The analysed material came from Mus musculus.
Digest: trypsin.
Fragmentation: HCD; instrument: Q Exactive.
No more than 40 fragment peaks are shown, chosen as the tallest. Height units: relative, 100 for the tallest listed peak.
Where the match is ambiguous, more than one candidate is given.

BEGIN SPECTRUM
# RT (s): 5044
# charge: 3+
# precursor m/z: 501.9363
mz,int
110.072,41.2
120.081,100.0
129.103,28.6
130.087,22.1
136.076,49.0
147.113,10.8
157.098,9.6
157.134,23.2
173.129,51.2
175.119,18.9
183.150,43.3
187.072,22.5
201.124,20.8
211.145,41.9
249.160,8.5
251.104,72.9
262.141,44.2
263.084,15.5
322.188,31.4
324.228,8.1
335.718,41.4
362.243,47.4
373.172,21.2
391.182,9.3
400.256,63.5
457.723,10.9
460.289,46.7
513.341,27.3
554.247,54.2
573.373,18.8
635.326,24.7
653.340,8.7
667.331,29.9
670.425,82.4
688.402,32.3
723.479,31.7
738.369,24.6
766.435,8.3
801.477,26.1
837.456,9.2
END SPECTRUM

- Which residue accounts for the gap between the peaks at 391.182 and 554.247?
  The gap equals 163.065 and corresponds to tyrosine (Y), which has a residue mass of 163.063.

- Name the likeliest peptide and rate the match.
  LAHPFSLAIYEDK 0.99

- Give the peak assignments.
  imm. F (120.081), y4+ (554.247), imm. Y (136.076), y2+ (262.141), imm. H (110.072), b3+ (322.188), y5+ (667.331), y1-H2O+ (129.103), b6-H2O+ (635.326), y6+ (738.369), a2+ (157.134), y1-NH3+ (130.087), y3-H2O+ (373.172), y1+ (147.113), y3+ (391.182), b6+ (653.340)

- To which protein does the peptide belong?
  Low-density lipoprotein receptor (Ldlr, P35951), residues 605 to 617.

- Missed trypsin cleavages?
  None.

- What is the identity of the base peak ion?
  Assignment for m/z 120.081: imm. F, i.e. the immonium ion of phenylalanine.